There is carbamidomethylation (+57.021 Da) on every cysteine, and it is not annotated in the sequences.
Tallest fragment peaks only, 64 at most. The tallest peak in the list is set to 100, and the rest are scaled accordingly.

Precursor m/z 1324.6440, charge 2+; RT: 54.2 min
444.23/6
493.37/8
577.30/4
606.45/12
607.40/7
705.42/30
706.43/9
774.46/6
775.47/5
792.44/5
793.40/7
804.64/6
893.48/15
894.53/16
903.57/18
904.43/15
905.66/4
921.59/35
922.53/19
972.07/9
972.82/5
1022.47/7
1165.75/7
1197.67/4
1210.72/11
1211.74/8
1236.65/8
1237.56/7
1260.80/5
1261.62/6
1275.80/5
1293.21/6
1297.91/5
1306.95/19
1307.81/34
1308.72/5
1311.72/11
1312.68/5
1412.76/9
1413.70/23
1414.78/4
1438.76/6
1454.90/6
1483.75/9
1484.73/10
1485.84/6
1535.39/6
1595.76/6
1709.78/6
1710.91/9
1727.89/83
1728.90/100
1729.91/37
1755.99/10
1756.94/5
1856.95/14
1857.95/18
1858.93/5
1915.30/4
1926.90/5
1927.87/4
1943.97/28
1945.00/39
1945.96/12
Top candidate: VHQQIVSEPFATTGMEGNYDVVAR, probability 99%
Modifications: none
Precursor error: +1.3 ppm
Share of listed intensity explained: 63%
Bonds covered: 10 of 23
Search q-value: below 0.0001
Measured neutral mass: 2647.273 Da
Residues the ladder does not order: V1-Q4, P9-F10, G14-E16, G17-R24
Matched peaks: 493.37 -> b4+; 606.45 -> b5+; 705.42 -> b6+ or y6-NH3+; 774.46 -> b7-H2O+; 792.44 -> b7+; 893.48 -> y8+; 903.57 -> b8-H2O+; 921.59 -> b8+; 922.53 -> b8+ isotope; 1165.75 -> b10+; 1197.67 -> y22-H2O++; 1210.72 -> y11+; 1211.74 -> y11+ isotope; 1236.65 -> b11+; 1237.56 -> b11+ isotope; 1311.72 -> y12+; 1312.68 -> y12+ isotope; 1412.76 -> y13+; 1438.76 -> b13+; 1483.75 -> y14+; 1710.91 -> y16-NH3+; 1727.89 -> y16+; 1728.90 -> y16+ isotope; 1755.99 -> b16+; 1756.94 -> b16+ isotope; 1856.95 -> y17+; 1857.95 -> y17+ isotope; 1943.97 -> y18+; 1945.00 -> y18+ isotope

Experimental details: The material is from Cutibacterium granulosum DSM 20700. Proteins were subjected to digestion with trypsin. Instrument: Orbitrap Fusion Lumos; fragmentation: CID. Low-resolution MS/MS; allow 0.5 m/z on fragment masses.